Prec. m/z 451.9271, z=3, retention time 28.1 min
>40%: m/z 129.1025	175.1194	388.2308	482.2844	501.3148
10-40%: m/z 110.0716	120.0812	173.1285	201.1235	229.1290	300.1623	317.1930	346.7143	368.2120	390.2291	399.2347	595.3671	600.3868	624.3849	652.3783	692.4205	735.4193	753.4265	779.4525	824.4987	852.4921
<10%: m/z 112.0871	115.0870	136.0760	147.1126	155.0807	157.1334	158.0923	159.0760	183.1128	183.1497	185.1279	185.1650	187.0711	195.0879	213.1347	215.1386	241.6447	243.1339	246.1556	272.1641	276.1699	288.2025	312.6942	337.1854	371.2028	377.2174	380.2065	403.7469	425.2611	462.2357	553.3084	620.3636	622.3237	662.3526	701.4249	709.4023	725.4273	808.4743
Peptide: FKDAISPLGHIR
Estimated probability: 99%
Mods: none; Molecular formula: C62H100N18O16; Intensity explained: 30%; Bond coverage: 9 of 11; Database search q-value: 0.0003; Precursor neutral mass: 1352.759 Da; Residues the ladder does not order: F1-K2, D3-A4
Fragment annotation: 110.0716 = immonium H | 112.0871 = immonium R-NH3 | 120.0812 = immonium F | 158.0923 = y1-NH3 | 175.1194 = y1 | 213.1347 = y3^2 | 241.6447 = y4^2 | 276.1699 = b2 | 288.2025 = y2 | 346.7143 = y6^2 | 371.2028 = b7-H2O^2 | 380.2065 = b7^2 | 390.2291 = y7^2 | 425.2611 = y3 | 462.2357 = b4 | 482.2844 = y4 | 595.3671 = y5 | 662.3526 = b6 | 692.4205 = y6 | 779.4525 = y7

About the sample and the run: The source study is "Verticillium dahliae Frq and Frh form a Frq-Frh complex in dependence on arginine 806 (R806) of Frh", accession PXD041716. Organism(s): Verticillium dahliae JR2. The study tests whether the clock proteins Frq and Frh of the plant pathogenic fungus Verticillium dahliae form a complex, and whether this depends on arginine 806 of Frh. GFP pull-downs from strains expressing Frh-GFP or Frh(R806H)-GFP were compared with a wild-type control carrying free GFP, in three biological replicates. Sample details: strain: JR2; material: mycelium; medium: simulated xylem medium (liquid); time: 2 days. Proteins were digested with trypsin. MS2 spectra: HCD, acquired on Q Exactive HF.